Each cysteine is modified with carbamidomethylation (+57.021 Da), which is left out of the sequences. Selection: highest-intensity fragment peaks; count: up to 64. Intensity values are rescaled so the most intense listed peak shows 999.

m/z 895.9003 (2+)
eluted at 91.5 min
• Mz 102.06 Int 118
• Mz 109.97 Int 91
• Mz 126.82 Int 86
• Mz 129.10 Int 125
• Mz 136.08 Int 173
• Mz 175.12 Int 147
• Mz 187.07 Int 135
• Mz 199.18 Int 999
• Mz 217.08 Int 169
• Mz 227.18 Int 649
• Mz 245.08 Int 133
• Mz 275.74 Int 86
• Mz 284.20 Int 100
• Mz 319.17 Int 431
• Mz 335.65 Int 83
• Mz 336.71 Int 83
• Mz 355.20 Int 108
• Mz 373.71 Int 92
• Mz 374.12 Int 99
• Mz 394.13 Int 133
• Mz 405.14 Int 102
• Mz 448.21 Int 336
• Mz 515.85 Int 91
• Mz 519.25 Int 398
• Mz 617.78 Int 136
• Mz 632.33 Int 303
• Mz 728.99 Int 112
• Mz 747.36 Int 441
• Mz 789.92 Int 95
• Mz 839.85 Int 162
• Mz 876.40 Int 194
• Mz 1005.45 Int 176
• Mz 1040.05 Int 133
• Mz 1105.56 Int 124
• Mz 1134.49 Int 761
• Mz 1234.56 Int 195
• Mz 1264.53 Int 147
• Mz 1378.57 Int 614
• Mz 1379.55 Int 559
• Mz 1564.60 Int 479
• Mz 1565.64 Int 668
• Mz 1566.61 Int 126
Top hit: ILGEN(deam)EEEEDLAESGR, 99%
PTMs: deamidation on N5
Monoisotopic mass: 1789.7854 Da
Matched intensity: 64%
Protein match: Probable RNA-binding protein 19 (RBM19, Q9Y4C8)
Location: 388-403
Stretches of unproven order: N5-E6, S14-G15
Interpreted peaks:
- 102.06: Imm-E
- 175.12: y1
- 187.07: internal-GE
- 199.18: a2
- 217.08: internal-ES
- 227.18: b2
- 245.08: internal-EN(deam)
- 284.20: b3
- 319.17: y3
- 374.12: internal-EN(deam)E
- 448.21: y4
- 519.25: y5
- 632.33: y6
- 747.36: y7
- 876.40: y8
- 1005.45: y9
- 1134.49: y10
- 1378.57: y12
- 1564.60: y14

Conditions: This sample is of Homo sapiens origin. Recorded for this sample: strain: MCF7; material: cell line. Enzyme used for proteolysis: trypsin. Tandem mass spectra were obtained by HCD.